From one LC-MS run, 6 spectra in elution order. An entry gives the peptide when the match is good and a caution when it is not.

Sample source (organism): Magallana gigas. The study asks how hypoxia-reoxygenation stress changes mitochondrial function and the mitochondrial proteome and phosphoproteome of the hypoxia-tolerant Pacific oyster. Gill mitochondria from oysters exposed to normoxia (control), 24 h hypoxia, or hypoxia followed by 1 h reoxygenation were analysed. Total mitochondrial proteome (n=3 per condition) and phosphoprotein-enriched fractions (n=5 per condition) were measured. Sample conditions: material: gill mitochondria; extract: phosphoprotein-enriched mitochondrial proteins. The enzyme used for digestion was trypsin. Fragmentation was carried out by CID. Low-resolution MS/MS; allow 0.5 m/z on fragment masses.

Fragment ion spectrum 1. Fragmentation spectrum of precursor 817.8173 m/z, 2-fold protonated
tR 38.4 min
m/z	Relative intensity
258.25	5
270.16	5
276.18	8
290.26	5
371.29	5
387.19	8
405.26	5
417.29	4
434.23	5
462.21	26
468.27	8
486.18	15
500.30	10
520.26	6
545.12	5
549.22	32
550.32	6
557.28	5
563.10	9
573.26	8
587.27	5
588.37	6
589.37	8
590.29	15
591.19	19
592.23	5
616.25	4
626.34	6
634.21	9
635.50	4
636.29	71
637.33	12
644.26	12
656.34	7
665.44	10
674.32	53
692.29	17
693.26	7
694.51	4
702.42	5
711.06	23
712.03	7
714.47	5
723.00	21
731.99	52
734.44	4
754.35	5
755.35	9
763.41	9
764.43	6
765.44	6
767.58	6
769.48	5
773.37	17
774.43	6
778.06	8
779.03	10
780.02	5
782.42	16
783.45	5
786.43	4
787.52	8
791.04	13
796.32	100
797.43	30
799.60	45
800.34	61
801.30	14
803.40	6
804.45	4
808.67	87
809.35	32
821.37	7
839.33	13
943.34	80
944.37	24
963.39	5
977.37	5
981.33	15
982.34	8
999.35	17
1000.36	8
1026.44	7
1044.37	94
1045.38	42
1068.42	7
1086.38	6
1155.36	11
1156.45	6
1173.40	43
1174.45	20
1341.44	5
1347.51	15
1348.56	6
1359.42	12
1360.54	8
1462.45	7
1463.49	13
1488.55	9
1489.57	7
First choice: ATDC(pam)ETFC(cam)SSGEEK 90%
Calculated monoisotopic mass: 1633.6236 Da | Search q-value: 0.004 | Measured neutral mass: 1633.620 Da
Ion assignments: 276.18 -> y2; 405.26 -> y3; 549.22 -> y5; 636.29 -> y6; 796.32 -> y7; 943.34 -> y8; 1044.37 -> y9; 587.27 -> y10^2; 1347.51 -> y11; 1462.45 -> y12; 731.99 -> y12^2; 782.42 -> y13^2; 591.19 -> b5; 692.29 -> b6; 839.33 -> b7; 999.35 -> b8; 1086.38 -> b9; 1359.42 -> b12; 1488.55 -> b13; 387.19 -> y3-18; 1026.44 -> y9-18; 665.44 -> y11-18^2; 723.00 -> y12-18^2; 773.37 -> y13-18^2; 270.16 -> b3-18; 573.26 -> b5-18; 821.37 -> b7-18; 981.33 -> b8-18; 1068.42 -> b9-18; 1155.36 -> b10-18; 1341.44 -> b12-18; 434.23 -> a4; 462.21 -> y4 or b4; 674.32 -> y11^2 or b6-18; 1173.40 -> y10 or b10; 808.67 -> parent-18^2; 550.32 -> y5+i; 592.23 -> b5+i; 637.33 -> y6+i; 693.26 -> b6+i; 797.43 -> y7+i; 944.37 -> y8+i; 982.34 -> b8-18+i; 1000.36 -> b8+i; 1045.38 -> y9+i; 1348.56 -> y11+i; 1360.54 -> b12+i; 1489.57 -> b13+i

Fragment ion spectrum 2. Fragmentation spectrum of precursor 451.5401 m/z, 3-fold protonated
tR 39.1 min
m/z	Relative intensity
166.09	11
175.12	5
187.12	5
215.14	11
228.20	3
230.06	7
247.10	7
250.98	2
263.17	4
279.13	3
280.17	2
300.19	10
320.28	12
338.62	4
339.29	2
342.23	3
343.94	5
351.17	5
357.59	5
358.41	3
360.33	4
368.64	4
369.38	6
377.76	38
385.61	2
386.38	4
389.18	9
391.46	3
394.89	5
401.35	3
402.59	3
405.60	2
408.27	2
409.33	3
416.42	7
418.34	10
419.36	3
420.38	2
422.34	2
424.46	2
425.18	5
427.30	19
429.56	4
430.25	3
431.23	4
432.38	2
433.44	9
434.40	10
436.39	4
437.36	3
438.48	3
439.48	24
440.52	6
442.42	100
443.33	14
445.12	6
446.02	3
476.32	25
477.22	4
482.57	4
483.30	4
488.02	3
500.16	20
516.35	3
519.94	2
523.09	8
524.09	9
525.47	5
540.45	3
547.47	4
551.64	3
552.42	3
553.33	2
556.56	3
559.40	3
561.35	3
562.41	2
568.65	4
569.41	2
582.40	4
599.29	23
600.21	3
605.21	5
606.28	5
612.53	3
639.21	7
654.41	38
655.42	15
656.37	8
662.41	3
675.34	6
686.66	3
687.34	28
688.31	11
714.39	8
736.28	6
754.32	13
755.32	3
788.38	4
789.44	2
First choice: GSQQVVDYN(deam)GER 98%
Calculated monoisotopic mass: 1351.6004 Da | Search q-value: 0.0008 | Measured neutral mass: 1351.598 Da
Ion assignments: 175.12 -> y1; 476.32 -> y4; 320.28 -> y5^2; 754.32 -> y6; 377.76 -> y6^2; 427.30 -> y7^2; 500.16 -> b5; 599.29 -> b6; 300.19 -> b6^2; 714.39 -> b7; 439.48 -> b8^2; 418.34 -> y7-18^2; 477.22 -> y4+i; 600.21 -> b6+i; 755.32 -> y6+i

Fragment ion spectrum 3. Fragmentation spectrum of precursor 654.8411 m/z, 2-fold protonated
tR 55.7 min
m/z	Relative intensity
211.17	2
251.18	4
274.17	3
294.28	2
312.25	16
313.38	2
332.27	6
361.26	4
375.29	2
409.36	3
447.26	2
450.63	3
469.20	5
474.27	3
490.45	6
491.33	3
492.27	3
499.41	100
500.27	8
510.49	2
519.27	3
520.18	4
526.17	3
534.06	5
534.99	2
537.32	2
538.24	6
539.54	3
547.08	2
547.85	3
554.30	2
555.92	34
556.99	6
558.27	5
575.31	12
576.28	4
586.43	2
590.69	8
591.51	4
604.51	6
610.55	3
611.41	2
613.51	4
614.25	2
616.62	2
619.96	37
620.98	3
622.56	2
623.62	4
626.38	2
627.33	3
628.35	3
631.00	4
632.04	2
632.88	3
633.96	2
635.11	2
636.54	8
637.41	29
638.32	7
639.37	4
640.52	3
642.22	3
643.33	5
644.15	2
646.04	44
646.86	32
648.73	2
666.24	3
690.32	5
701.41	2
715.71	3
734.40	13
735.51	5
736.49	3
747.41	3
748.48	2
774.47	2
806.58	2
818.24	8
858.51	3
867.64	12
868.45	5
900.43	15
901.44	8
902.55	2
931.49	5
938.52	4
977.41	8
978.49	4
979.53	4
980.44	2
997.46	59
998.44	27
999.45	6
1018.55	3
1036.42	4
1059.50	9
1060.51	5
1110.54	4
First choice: TPLPPIDQN(deam)GQK 98%
Calculated monoisotopic mass: 1307.6721 Da | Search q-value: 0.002 | Measured neutral mass: 1307.668 Da
Ion assignments: 332.27 -> y3; 447.26 -> y4; 575.31 -> y5; 690.32 -> y6; 900.43 -> y8; 997.46 -> y9; 499.41 -> y9^2; 1110.54 -> y10; 555.92 -> y10^2; 312.25 -> b3; 734.40 -> b7; 977.41 -> b9; 558.27 -> y5-17; 646.04 -> parent-18^2; 576.28 -> y5+i; 735.51 -> b7+i; 901.44 -> y8+i; 978.49 -> b9+i; 998.44 -> y9+i

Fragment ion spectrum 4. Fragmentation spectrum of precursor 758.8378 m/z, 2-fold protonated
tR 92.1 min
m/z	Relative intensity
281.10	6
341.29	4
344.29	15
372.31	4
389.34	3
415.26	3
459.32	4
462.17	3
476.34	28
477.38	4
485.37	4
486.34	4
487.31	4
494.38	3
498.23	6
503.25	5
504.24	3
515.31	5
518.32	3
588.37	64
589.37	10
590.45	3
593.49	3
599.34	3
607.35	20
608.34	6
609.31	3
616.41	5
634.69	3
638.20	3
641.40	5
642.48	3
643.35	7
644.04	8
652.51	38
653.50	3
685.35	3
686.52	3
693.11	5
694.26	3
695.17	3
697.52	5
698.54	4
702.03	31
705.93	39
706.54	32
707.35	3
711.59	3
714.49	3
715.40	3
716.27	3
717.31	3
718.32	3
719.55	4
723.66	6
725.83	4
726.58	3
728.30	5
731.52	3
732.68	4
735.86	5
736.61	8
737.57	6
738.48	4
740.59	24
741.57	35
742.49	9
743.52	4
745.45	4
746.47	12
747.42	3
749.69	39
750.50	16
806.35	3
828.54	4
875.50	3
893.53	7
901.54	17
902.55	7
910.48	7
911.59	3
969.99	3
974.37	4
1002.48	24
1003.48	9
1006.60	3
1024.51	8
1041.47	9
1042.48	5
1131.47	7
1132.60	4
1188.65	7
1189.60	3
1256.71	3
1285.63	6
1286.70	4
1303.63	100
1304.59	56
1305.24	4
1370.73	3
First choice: NVN(deam)GETFFMSQNK 98%
Calculated monoisotopic mass: 1515.6664 Da | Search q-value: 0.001 | Measured neutral mass: 1515.661 Da
Ion assignments: 389.34 -> y3; 476.34 -> y4; 607.35 -> y5; 901.54 -> y7; 1002.48 -> y8; 1188.65 -> y10; 1303.63 -> y11; 652.51 -> y11^2; 702.03 -> y12^2; 515.31 -> b5; 616.41 -> b6; 910.48 -> b8; 1041.47 -> b9; 1256.71 -> b11; 1370.73 -> b12; 459.32 -> y4-17; 1285.63 -> y11-18; 498.23 -> b5-17; 599.34 -> b6-17; 745.45 -> b7-18; 746.47 -> b7-17; 893.53 -> b8-17; 1024.51 -> b9-17; 588.37 -> a6; 749.69 -> parent-18^2; 477.38 -> y4+i; 608.34 -> y5+i; 747.42 -> b7-17+i; 902.55 -> y7+i; 911.59 -> b8+i; 1003.48 -> y8+i; 1042.48 -> b9+i; 1189.60 -> y10+i; 1286.70 -> y11-18+i; 1304.59 -> y11+i

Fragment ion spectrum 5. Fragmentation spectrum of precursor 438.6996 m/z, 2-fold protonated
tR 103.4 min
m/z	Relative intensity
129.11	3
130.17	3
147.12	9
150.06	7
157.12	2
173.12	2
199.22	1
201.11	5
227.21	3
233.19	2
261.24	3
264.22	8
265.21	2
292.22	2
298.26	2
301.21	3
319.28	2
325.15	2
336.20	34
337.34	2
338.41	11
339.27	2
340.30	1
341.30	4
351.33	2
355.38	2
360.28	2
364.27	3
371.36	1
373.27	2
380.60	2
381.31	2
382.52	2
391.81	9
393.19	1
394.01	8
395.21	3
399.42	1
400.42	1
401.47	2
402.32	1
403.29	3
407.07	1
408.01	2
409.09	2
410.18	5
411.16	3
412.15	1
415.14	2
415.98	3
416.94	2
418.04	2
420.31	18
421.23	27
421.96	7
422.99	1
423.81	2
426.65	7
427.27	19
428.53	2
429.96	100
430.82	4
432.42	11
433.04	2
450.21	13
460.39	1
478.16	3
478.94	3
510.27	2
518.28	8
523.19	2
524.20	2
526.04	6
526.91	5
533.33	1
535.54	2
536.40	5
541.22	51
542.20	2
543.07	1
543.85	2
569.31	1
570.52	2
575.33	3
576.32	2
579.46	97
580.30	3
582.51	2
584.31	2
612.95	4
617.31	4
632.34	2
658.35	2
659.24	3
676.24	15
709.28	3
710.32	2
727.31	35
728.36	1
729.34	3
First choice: LSPENWM 98%
Calculated monoisotopic mass: 875.3847 Da | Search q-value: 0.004 | Measured neutral mass: 875.385 Da
Ion assignments: 150.06 -> y1; 336.20 -> y2; 450.21 -> y3; 579.46 -> y4; 676.24 -> y5; 201.11 -> b2; 298.26 -> b3; 427.27 -> b4; 541.22 -> b5; 727.31 -> b6; 658.35 -> y5-18; 659.24 -> y5-17; 523.19 -> b5-18; 709.28 -> b6-18; 173.12 -> a2; 429.96 -> parent-18^2; 542.20 -> b5+i; 580.30 -> y4+i; 728.36 -> b6+i

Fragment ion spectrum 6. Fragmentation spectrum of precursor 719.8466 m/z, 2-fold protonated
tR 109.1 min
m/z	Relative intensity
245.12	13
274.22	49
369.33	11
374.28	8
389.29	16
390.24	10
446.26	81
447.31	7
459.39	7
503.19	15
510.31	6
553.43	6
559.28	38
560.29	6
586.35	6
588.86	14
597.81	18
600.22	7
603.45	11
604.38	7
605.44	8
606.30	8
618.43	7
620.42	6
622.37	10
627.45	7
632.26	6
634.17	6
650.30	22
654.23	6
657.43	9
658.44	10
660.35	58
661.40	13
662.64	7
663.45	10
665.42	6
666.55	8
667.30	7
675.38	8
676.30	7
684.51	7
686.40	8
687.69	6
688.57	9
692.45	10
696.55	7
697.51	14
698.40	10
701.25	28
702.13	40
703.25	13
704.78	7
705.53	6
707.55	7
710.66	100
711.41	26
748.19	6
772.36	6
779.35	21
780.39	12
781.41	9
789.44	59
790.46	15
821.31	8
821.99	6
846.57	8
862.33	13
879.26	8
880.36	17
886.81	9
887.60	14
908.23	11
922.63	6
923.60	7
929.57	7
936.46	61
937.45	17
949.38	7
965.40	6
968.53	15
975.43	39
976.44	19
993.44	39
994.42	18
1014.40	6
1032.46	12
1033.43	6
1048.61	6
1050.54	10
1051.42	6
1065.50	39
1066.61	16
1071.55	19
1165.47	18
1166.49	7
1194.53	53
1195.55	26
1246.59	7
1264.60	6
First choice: no reliable match
Measured neutral mass: 1437.679 Da